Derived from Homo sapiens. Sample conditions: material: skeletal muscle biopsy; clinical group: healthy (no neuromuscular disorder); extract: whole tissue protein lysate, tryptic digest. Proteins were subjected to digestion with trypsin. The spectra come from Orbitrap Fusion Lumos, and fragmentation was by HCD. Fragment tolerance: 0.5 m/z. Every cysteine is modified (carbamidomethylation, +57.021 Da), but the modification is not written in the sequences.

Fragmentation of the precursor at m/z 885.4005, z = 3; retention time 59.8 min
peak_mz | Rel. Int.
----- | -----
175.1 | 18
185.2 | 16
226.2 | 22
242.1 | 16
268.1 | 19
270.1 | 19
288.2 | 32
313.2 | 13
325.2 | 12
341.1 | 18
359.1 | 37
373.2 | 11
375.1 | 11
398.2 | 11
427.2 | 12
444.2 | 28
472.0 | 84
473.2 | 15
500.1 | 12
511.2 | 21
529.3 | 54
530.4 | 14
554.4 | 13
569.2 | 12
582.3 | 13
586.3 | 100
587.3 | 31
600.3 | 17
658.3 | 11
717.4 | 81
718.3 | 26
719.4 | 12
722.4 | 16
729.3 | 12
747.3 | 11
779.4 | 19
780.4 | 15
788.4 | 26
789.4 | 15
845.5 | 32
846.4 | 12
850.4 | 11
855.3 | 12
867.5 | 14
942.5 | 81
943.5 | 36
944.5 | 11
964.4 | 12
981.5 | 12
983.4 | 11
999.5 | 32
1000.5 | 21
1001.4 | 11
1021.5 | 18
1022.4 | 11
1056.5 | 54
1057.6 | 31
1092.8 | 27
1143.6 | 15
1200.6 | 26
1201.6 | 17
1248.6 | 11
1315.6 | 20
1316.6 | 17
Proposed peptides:
1. ASEALGAFGEGGYEDGSGGPGAMGPGSLR (very high)
Modified residues: none | Chemical formula: C111H168N32O42S | Calculated monoisotopic mass: 2653.1715 Da | Precursor error: +3.1 ppm | Share of listed intensity explained: 71% | Cleavages seen: 17 of 28 | Protein match: Isoform 5 of Immunoglobulin-like and fibronectin type III domain-containing protein 1 (IGFN1, Q86VF2-5) | Protein positions: 1129-1157 | Precursor neutral mass: 2653.180 Da
Peak annotations:
  175.1 y1
  270.1 b3-H2O
  288.2 y2
  341.1 b4-H2O
  359.1 b4
  375.1 y3
  472.0 y10 2+
  511.2 b6-H2O or y5-H2O
  529.3 y5 or b6
  582.3 b7-H2O
  586.3 y6
  587.3 y6 iso1
  600.3 b7
  658.3 y15 2+
  717.4 y7
  718.3 y7 iso1
  729.3 b8-H2O
  747.3 b8
  788.4 y8
  789.4 y8 iso1
  845.5 y9
  846.4 y9 iso1
  942.5 y10
  943.5 y10 iso1
  981.5 y11-H2O
  999.5 y11
  1000.5 y11 iso1
  1056.5 y12
  1057.6 y12 iso1
  1143.6 y13
  1200.6 y14
  1201.6 y14 iso1
  1248.6 y27 2+
  1315.6 y15
  1316.6 y15 iso1